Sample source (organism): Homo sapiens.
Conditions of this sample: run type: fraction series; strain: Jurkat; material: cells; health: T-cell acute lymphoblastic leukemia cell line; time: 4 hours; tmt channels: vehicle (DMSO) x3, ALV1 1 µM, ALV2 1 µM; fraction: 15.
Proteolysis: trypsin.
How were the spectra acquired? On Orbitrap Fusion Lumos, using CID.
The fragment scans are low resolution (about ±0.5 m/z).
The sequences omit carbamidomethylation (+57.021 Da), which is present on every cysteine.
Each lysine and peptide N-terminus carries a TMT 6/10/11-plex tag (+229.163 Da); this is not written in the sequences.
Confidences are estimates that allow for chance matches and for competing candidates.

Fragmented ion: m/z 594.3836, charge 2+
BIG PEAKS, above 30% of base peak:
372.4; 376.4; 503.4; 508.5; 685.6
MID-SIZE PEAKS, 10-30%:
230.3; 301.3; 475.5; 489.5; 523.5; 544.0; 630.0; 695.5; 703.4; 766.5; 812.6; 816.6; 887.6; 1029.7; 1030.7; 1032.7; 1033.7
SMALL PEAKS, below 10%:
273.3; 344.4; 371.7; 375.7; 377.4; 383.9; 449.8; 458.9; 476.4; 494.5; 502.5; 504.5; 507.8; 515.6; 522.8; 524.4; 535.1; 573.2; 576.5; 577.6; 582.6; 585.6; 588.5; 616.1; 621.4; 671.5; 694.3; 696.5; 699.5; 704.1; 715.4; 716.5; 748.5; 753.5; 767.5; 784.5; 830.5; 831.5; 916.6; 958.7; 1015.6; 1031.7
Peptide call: AAMPVLK, confident
PTMs: only the fixed ones
Theoretical neutral mass: 1186.7513 Da
Explained intensity: 54%
Backbone bonds with an ion: 6 of 6
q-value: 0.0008
Species: Homo sapiens
Neutral mass: 1186.753 Da
Residues whose order the peaks leave open: none
Explained peaks: 273.3 [a1], 301.3 [b1], 344.4 [a2], 372.4 [b2], 376.4 [y1], 377.4 [y1 iso1], 475.5 [a3], 489.5 [y2], 503.4 [b3], 504.5 [b3 iso1], 582.6 [b4-18], 585.6 [p-18(2+)], 588.5 [y3], 671.5 [a5], 685.6 [y4], 699.5 [b5], 812.6 [b6], 816.6 [y5], 887.6 [y6]